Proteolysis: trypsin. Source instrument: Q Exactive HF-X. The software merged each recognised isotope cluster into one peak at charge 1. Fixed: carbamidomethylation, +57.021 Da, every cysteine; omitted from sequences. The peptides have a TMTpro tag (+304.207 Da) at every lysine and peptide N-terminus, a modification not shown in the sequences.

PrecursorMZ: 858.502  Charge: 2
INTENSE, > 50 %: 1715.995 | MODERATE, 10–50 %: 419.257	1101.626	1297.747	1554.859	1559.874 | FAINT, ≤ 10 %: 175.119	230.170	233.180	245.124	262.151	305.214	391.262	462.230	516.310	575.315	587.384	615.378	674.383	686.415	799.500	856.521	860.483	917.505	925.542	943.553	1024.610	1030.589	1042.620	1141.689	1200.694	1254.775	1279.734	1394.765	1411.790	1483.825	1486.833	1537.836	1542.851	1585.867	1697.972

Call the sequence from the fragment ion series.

Precursor neutral mass is 1714.989 Da (m/z 858.502, charge state 2+).

y ladder, starting at 19.018 for water plus a proton, read from the C-terminus:
y1 175.119: +156.101 = R
y2 262.151: +87.032 = S
y4 462.230: +200.079 = perhaps A + E (order unknown)
y5 575.315: +113.085 = L/I
y6 674.383: +99.068 = V
y8 860.483: +186.100 = perhaps S + V (order unknown)
y9 917.505: +57.022 = G
y10 1030.589: +113.084 = L/I
y11 1101.626: +71.037 = A
y12 1200.694: +99.068 = V
y13 1297.747: +97.053 = P
Remainder from the last y ion to MH+: 418.25 = N with the terminal +304.21

Stepping through the b ions from the N-terminus, beginning from a proton (1.007):
b1 419.257: +418.250 = N with the terminal +304.21
b2 516.310: +97.053 = P
b3 615.378: +99.068 = V
b4 686.415: +71.037 = A
b5 799.500: +113.085 = L/I
b6 856.521: +57.021 = G
b7 943.553: +87.032 = S
b8 1042.620: +99.067 = V
b9 1141.689: +99.069 = V
b10 1254.775: +113.086 = L/I

Putting the steps together: NPVALGSVVL[gap 200.079]SR. This is not a full sequence. L is written for L/I.

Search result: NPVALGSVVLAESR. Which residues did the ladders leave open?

Gap 200.079 -> AE (200.080)
Calculated mass 1714.990 Da; observed 1714.989 Da.

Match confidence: high, 99%
Interpreted peaks:
m/z 175.119: y1
m/z 262.151: y2
m/z 462.230: y4
m/z 575.315: y5
m/z 674.383: y6
m/z 860.483: y8
m/z 917.505: y9
m/z 1030.589: y10
m/z 1101.626: y11
m/z 1200.694: y12
m/z 1297.747: y13
m/z 419.257: b1
m/z 516.310: b2
m/z 615.378: b3
m/z 686.415: b4
m/z 799.500: b5
m/z 856.521: b6
m/z 943.553: b7
m/z 1042.620: b8
m/z 1141.689: b9
m/z 1254.775: b10
m/z 245.124: y2-NH3
m/z 1279.734: y13-H2O
m/z 925.542: b7-H2O
m/z 1024.610: b8-H2O
m/z 391.262: a1
m/z 587.384: a3
m/z 1715.995: p
m/z 305.214: whole tag